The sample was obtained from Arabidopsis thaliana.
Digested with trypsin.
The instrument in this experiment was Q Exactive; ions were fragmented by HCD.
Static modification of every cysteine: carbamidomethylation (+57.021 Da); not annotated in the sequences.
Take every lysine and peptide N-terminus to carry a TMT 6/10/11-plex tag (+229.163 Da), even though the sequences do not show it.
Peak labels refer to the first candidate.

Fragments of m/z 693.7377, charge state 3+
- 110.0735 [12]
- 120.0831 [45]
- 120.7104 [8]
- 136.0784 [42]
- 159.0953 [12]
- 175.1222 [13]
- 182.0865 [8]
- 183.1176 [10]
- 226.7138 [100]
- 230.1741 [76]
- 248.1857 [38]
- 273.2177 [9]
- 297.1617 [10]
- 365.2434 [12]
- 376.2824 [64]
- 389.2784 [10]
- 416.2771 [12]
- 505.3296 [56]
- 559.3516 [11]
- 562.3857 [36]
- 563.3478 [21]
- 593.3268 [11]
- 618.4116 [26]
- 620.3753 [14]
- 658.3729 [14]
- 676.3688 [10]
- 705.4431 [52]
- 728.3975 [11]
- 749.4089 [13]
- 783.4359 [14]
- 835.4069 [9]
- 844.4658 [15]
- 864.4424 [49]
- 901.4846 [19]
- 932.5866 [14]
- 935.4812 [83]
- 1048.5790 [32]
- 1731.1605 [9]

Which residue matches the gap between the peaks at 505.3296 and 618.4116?
The difference is 113.0820, which corresponds to leucine or isoleucine (L/I), residue mass 113.0841.

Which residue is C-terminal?
Lysine (K).

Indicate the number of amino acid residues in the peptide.
15 amino acid residues.

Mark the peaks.
935.4812: b7+
230.1741: tag ion
376.2824: y1+
505.3296: y2+
705.4431: y4+
864.4424: b6+
120.0831: F immonium
1048.5790: b8+
618.4116: y3+
563.3478: b3+
620.3753: b4+
932.5866: y6+
749.4089: b5+
416.2771: b2+

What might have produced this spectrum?
SVFGEDALVNLSIEK, firm

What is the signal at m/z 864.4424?
m/z 864.4424 represents b6+, namely the first 6 residues (SVFGED), charge 1+.

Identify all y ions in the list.
y1, y2, y3, y4 and y6.

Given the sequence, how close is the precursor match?
Theoretical m/z = 693.7294, thus error = +11.9 ppm.

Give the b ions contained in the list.
b2, b3, b4, b5, b6, b7 and b8.